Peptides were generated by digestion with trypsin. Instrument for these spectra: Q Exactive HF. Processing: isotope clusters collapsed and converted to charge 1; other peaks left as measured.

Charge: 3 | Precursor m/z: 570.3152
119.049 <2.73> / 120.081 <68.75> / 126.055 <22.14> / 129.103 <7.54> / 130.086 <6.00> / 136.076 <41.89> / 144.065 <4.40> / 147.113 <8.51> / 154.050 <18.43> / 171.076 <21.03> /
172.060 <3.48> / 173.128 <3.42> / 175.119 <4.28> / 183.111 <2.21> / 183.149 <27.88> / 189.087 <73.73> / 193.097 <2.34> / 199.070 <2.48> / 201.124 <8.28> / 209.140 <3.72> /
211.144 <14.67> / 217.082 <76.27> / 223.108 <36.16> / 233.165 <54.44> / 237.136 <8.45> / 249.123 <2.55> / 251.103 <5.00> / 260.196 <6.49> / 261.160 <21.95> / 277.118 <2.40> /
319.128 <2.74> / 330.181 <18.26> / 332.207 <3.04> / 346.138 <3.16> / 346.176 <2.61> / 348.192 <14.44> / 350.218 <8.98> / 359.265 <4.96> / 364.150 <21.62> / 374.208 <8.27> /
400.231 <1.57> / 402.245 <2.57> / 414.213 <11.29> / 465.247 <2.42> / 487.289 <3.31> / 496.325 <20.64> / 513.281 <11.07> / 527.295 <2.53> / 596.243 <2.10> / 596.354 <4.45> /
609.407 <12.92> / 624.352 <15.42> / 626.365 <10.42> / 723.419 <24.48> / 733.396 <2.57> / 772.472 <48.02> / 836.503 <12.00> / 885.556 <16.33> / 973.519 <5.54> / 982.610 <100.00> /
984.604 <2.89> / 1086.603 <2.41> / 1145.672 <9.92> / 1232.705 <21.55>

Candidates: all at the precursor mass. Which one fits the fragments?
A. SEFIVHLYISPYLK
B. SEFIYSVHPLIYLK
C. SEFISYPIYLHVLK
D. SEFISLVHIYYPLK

Result: C, SEFISYPIYLHVLK. Per candidate, the matched b and y ions number 5 for A, 6 for B, 12 for C and 6 for D.

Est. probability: 99%
Peak annotations: 120.08 = Imm-F, 129.10 = y1-H2O, 130.09 = y1-NH3, 136.08 = Imm-Y, 147.11 = y1, 173.13 = int(IS-CO), 183.11 = int(IS-H2O), 183.15 = int(PI-CO), 189.09 = a2, 199.07 = b2-H2O, 201.12 = int(IS), 209.14 = int(HV-CO), 211.14 = int(PI), 217.08 = b2, 223.11 = int(SY-CO), 233.17 = int(FI-CO), 237.14 = int(HV), 249.12 = int(EF-CO), 251.10 = int(SY), 260.20 = y2, 261.16 = int(FI), 277.12 = int(EF), 330.18 = int(FIS-H2O), 346.14 = b3-H2O, 348.19 = int(FIS), 350.22 = int(LHV), 359.27 = y3, 364.15 = b3, 374.21 = int(YPI), 414.21 = int(YLH), 487.29 = int(PIYL), 496.33 = y4, 513.28 = int(YLHV), 527.30 = int(IYLH), 609.41 = y5, 624.35 = int(PIYLH), 723.42 = int(PIYLHV), 772.47 = y6, 885.56 = y7, 982.61 = y8, 1145.67 = y9, 1232.71 = y10